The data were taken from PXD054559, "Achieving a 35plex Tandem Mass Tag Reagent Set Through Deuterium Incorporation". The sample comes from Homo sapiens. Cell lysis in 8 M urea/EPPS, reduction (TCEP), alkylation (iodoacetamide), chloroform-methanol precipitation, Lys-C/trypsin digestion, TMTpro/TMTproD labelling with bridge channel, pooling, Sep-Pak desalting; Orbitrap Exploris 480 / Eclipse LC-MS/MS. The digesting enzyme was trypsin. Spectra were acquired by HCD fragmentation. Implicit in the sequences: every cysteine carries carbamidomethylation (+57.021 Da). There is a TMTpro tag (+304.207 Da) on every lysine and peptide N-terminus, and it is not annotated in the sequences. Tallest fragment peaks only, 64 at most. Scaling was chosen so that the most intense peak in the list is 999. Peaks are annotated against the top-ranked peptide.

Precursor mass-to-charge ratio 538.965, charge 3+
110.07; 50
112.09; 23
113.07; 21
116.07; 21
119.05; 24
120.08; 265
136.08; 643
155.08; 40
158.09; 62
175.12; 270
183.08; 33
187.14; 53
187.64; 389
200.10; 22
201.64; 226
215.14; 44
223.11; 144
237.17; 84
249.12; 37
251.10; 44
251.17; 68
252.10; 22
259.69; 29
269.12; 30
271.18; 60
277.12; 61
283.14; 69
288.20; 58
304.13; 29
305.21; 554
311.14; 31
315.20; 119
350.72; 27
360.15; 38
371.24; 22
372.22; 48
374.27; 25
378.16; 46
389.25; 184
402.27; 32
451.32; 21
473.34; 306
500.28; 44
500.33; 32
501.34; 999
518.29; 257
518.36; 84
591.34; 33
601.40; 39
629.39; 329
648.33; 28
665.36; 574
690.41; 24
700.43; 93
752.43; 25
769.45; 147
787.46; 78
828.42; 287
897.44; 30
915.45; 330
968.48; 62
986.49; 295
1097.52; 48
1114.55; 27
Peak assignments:
b2	501.34
Imm-Y	136.08
y5	665.36
tag ion	305.21
y7	915.45
b3	629.39
a2	473.34
y8	986.49
y6	828.42
y1	175.12
Imm-F	120.08
y4	518.29
y3	389.25
b5-H2O	769.45
int. SY-CO	223.11
b4	700.43
b5	787.46
int. YF-CO	283.14
y1-NH3	158.09
y8-H2O	968.48
int. FE	277.12
y2-NH3	271.18
y2	288.20
int. TL-CO	187.14
y3-NH3	372.22
y9-NH3	1097.52
int. FET	378.16
int. TL	215.14
y4-H2O	500.28
int. SY	251.10
a3	601.40
int. FET-H2O	360.15
int. FE-CO	249.12
b1	402.27
int. YF	311.14
y7-H2O	897.44
y5-NH3	648.33
y9	1114.55
a1	374.27
Imm-R-NH3	112.09
int. QA	200.10
y3-H2O	371.24
Peptide: PVQASYFETLR
Conf.: secure, 99%
Modifications: only the fixed ones | Chemical formula: C68[13C]7H116N16[15N]2O21 | Explained intensity: 83% | Bonds covered: 10 of 10 | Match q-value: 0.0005 | Protein match: Diphosphoinositol polyphosphate phosphohydrolase 1 (NUDT3, O95989) | Position in protein: 134-144 | Residues whose order the peaks leave open: none